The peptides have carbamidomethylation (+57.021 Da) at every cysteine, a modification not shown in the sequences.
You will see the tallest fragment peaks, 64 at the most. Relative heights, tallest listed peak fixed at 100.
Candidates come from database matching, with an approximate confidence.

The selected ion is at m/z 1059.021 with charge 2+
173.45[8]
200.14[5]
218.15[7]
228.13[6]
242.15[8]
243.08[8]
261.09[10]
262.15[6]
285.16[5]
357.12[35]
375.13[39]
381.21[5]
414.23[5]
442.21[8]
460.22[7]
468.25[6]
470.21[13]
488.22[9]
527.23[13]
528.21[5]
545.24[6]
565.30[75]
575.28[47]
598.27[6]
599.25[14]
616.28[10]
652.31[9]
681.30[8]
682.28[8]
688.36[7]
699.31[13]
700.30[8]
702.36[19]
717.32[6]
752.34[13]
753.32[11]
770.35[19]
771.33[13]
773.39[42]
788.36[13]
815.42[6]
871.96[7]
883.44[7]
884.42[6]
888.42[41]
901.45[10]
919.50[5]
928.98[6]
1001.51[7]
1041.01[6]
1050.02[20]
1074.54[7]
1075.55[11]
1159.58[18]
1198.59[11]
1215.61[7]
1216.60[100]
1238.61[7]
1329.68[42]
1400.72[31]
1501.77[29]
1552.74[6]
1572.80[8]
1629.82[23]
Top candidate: EMNLGATAIGTGIN(deam)AHPSYAK
Confidence in the match: very high
Modified residues: deamidation on N14
Matched intensity: 82%
Cleavages seen: 17 of 20
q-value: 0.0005
From protein: Aspartate ammonia-lyase (aspA2, A0AA86E0R0)
Residues: 224-244
Taxon: Sulfurospirillum multivorans
Residues whose order the peaks leave open: E1-M2, T11-G12, A20-K21
Fragment assignments:
m/z 200.14: y(2)-H2O
m/z 218.15: y(2)
m/z 228.13: internal NL
m/z 242.15: internal LGA
m/z 243.08: b(2)-H2O
m/z 261.09: b(2)
m/z 285.16: internal NLG
m/z 357.12: b(3)-H2O
m/z 375.13: b(3)
m/z 381.21: y(3)
m/z 460.22: a(4)
m/z 468.25: y(4)
m/z 470.21: b(4)-H2O
m/z 488.22: b(4)
m/z 527.23: b(5)-H2O
m/z 528.21: b(5)-NH3
m/z 545.24: b(5)
m/z 565.30: y(5)
m/z 598.27: b(6)-H2O
m/z 599.25: b(6)-NH3
m/z 616.28: b(6)
m/z 699.31: b(7)-H2O
m/z 700.30: b(7)-NH3
m/z 702.36: y(6)
m/z 717.32: b(7)
m/z 770.35: b(8)-H2O
m/z 771.33: b(8)-NH3
m/z 773.39: y(7)
m/z 788.36: b(8)
m/z 815.42: y(17)++
m/z 871.96: y(18)++
m/z 883.44: b(9)-H2O
m/z 884.42: b(9)-NH3
m/z 888.42: y(8)
m/z 901.45: b(9)
m/z 928.98: y(19)++
m/z 1001.51: y(9)
m/z 1050.02: prec-H2O++
m/z 1159.58: y(11)
m/z 1198.59: y(12)-H2O
m/z 1216.60: y(12)
m/z 1329.68: y(13)
m/z 1400.72: y(14)
m/z 1501.77: y(15)
m/z 1552.74: b(16)
m/z 1572.80: y(16)
m/z 1629.82: y(17)

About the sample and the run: Organisms in this study: Sulfurospirillum multivorans and Sulfurospirillum cavolei NBRC 109482. Cells lysed by bead mill; crude extract run briefly into SDS gel, band excised, reduced, alkylated, trypsin digested, ZipTip desalted; nano-LC C18 90 min gradient, Orbitrap Fusion DDA with HCD. Sample conditions: material: cells; extract: crude extract, short SDS gel cleanup. Proteins were proteolysed with trypsin. Acquisition: HCD on Orbitrap Fusion.